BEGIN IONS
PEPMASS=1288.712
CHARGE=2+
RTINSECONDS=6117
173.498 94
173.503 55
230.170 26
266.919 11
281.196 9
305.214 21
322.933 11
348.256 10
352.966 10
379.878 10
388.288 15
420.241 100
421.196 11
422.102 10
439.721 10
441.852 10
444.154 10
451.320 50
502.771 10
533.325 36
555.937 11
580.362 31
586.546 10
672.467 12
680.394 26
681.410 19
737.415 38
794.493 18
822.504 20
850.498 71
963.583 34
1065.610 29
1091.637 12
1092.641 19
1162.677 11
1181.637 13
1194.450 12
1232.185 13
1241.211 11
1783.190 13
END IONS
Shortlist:
#1 [+304.2071]-DIFGLLQAYADGVDLTEK[+304.2071], probability 99%
Share of listed intensity explained: 55%; Cleavages seen: 13 of 17; Protein match: ArfGAP with SH3 domain, ankyrin repeat and PH domain 2 (Asap2, A0A8I6GLF1); Protein positions: 561-578; Protein's organism: Rattus norvegicus; Precursor neutral mass: 2575.409 Da; Stretches of unproven order: Y9-D11, G12-D14
Fragment assignments: whole tag at 305.214, b1 at 420.241, y1 at 451.320, b2 at 533.325, y2 at 580.362, b3 at 680.394, y3 at 681.410, b4 at 737.415, y4 at 794.493, a5 at 822.504, b5 at 850.498, b6 at 963.583, y7 at 1065.610, b7 at 1091.637, b8 at 1162.677

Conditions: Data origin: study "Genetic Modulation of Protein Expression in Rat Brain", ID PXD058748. Organism: Rattus norvegicus. Recorded for this sample: material: whole brain. Digestion: trypsin. The fragmentation method was HCD, and the measurements were made on Orbitrap Fusion.